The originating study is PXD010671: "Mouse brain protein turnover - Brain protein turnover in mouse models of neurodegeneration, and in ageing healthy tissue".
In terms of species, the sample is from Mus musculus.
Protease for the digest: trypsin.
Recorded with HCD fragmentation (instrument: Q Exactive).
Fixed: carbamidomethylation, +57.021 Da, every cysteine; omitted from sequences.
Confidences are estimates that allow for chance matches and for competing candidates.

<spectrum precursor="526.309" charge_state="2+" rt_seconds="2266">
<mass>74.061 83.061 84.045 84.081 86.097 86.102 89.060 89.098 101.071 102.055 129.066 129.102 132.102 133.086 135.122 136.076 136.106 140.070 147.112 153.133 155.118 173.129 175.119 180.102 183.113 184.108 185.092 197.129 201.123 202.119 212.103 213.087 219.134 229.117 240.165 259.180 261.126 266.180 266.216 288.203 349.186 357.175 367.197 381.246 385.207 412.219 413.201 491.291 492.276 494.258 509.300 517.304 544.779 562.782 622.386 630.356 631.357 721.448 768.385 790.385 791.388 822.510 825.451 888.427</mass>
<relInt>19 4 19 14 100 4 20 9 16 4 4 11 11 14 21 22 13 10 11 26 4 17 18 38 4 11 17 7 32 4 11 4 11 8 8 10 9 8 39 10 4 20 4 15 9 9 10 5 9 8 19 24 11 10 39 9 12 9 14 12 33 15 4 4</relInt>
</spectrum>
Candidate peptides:
1. QTTVIQDLK[Label:13C(6)] - high, 99%
PTMs: a heavy SILAC label on K9
Elemental formula: C39[13C]6H80N12O16
Calculated mass: 1050.6017 Da
Share of listed intensity explained: 56%
Bonds covered: 7 of 8
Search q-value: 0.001
Protein match: Early endosome antigen 1 (Eea1, Q8BL66)
Taxon: Mus musculus
Observed mass: 1050.603 Da
Annotation: 74.061 is immonium T, 84.045 is immonium Q-NH3, 86.097 is immonium L/I, 101.071 is a1, 135.122 is y1-H2O, 136.106 is y1-NH3, 153.133 is y1, 173.129 is internal TV-CO, 183.113 is internal TV-H2O, 201.123 is internal TV, 202.119 is a2, 212.103 is b2-H2O, 213.087 is b2-NH3, 229.117 is internal DL, 266.216 is y2, 357.175 is internal IQD, 381.246 is y3, 412.219 is b4-H2O, 413.201 is b4-NH3, 491.291 is y4-H2O, 492.276 is y4-NH3, 509.300 is y4, 517.304 is precursor-H2O^2, 622.386 is y5, 721.448 is y6, 768.385 is b7-H2O, 822.510 is y7